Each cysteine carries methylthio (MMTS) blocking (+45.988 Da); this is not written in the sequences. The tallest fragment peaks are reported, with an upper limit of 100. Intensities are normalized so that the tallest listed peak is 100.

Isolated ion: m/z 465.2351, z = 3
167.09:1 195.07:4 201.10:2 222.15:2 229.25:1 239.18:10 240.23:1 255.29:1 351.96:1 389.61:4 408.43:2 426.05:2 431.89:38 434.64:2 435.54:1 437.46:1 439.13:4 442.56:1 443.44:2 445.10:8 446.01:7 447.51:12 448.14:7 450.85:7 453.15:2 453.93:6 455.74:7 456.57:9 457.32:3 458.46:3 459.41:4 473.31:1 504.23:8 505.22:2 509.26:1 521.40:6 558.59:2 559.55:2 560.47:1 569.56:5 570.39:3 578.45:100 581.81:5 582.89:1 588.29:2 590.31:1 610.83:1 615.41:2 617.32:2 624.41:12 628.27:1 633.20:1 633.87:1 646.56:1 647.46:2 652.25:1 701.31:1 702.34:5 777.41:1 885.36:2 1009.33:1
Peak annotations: 447.51 = y5 | 504.23 = y6 +G | 521.40 = y11++ | 578.45 = y12++ +N | 431.89 = y13+++ +H | 239.18 = b2 +TH | 624.41 = b13++ | 459.41 = precursor-H2O+++ | 505.22 = y6 isotope
Proposed sequence: THNRPGNIGGGGEK [0.99]
Modified residues: none
Calculated mass: 1392.6858 Da
Precursor mass error: -1.7 ppm
Matched intensity: 58%

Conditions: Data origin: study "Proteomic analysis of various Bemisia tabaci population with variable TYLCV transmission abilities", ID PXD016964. This sample is of Bemisia tabaci origin. Whole-body proteomes of nine laboratory-reared whitefly populations from two cryptic species (MEAM1 and MED) differing in their ability to transmit Tomato yellow leaf curl virus were compared. The aim was to find insect and bacterial symbiont proteins associated with efficient virus transmission, with three biological and three technical replicates per population. Digestion of the proteins employed trypsin. These spectra were measured on LTQ Orbitrap Velos. Fragment tolerance: 0.5 m/z.